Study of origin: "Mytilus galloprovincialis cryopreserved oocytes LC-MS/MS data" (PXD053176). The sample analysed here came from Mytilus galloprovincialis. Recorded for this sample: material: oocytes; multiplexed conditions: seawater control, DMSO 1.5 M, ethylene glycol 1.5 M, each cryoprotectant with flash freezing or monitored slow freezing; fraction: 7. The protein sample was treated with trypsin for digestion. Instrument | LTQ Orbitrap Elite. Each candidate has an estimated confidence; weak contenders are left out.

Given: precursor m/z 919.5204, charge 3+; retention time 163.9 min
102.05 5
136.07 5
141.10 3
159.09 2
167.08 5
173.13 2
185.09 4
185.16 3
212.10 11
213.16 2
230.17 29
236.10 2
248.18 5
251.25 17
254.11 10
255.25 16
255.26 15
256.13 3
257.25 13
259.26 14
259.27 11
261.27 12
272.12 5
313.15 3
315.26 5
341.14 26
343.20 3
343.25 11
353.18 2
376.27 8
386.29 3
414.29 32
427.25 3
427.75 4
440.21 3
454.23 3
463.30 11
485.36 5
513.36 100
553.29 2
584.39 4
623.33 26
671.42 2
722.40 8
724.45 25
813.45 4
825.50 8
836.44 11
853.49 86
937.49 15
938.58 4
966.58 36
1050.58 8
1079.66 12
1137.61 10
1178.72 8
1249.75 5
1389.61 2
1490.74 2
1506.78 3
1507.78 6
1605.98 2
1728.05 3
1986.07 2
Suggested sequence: (tmt)-LAVPNEIIVAPSSVSLTNVC(cam)SK(tmt)
Probability correct: 99%
Formula: C116[13C]8H212N28[15N]2O37S | Calculated monoisotopic mass: 2755.5559 Da | Matched intensity: 78% | Cleavages seen: 17 of 21 | Source protein: Vitellogenin receptor (MGAL_10B056992, A0A8B6FRG8) | Taxon: Mytilus galloprovincialis | Precursor neutral mass: 2755.539 Da
Peaks accounted for: 513.36 [b3], 853.49 [b6], 966.58 [b7], 414.29 [b2], 230.17 [cleaved tag], 623.33 [y3], 341.14 [int PNE], 724.45 [b5], 937.49 [y6], 1079.66 [b8], 343.25 [b1], 836.44 [y5], 212.10 [int PN], 463.30 [y2], 1137.61 [y8], 254.11 [int PSS-H2O], 722.40 [y4], 376.27 [y1], 1178.72 [b9], 1050.58 [y7], 825.50 [a6], 1507.78 [y12], 485.36 [a3], 272.12 [int PSS], 102.05 [imm(E)], 1249.75 [b10], 315.26 [a1], 167.08 [int PS-H2O], 185.09 [int PS], 938.58 [a7], 454.23 [int PNEI], 440.21 [int VPNE], 386.29 [a2], 185.16 [int IV-CO], 256.13 [int APS], 213.16 [int IV]